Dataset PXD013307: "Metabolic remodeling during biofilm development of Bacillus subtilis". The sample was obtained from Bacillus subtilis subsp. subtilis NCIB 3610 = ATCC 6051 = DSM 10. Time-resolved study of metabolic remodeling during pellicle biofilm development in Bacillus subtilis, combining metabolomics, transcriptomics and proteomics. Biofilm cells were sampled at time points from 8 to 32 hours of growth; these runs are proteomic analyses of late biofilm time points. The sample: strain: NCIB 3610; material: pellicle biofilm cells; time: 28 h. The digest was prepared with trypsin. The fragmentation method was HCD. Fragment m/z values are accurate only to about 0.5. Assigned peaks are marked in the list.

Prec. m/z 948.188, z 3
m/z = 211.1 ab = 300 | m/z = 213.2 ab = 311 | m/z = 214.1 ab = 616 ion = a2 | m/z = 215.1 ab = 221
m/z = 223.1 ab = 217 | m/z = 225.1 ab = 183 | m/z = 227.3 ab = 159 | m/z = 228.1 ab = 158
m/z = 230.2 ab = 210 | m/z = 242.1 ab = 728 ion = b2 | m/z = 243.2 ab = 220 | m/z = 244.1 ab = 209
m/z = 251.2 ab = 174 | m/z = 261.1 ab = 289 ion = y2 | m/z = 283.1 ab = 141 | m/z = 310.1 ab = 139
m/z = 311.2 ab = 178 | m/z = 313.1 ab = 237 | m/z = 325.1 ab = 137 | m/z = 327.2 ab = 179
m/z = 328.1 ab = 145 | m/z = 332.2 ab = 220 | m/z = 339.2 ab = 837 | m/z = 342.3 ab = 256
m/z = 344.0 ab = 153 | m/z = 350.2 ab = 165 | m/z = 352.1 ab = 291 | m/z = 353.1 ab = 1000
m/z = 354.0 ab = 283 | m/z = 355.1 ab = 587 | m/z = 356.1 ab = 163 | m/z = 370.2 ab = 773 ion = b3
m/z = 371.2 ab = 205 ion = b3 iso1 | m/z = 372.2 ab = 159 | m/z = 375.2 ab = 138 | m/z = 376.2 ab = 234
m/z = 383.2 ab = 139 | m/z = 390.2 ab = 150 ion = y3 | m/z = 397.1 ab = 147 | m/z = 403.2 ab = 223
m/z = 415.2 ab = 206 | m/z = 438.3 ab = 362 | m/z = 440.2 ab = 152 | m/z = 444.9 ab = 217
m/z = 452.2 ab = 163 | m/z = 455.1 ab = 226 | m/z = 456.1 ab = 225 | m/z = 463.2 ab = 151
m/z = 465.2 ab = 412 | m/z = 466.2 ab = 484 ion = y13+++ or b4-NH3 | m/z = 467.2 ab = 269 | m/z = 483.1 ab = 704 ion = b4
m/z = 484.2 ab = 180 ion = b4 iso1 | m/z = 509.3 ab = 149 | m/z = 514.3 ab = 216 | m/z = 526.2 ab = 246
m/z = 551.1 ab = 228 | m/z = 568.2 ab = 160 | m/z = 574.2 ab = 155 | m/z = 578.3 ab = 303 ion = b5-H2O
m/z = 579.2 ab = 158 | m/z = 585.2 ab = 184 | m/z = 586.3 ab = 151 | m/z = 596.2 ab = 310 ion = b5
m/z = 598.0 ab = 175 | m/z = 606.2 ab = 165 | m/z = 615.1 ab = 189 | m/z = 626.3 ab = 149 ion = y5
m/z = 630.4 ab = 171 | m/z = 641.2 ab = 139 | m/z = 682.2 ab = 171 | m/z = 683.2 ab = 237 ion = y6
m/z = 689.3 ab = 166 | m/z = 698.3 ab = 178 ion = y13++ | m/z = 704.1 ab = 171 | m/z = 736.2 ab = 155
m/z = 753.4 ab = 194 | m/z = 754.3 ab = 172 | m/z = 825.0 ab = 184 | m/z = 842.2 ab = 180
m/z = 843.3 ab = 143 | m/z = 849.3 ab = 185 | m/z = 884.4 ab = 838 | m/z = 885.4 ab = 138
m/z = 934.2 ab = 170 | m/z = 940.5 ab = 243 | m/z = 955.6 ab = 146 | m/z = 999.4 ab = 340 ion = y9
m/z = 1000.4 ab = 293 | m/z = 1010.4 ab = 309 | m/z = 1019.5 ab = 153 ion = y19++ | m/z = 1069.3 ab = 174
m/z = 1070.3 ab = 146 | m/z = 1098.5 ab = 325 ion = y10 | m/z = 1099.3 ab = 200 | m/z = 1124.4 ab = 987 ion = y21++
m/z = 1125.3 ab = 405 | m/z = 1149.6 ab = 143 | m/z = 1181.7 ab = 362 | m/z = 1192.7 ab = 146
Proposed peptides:
  QIQIIPIQPDMAVAILVTNTGHVENK, 99%
PTMs: none | Cleavages seen: 12 of 25 | Observed mass: 2841.542 Da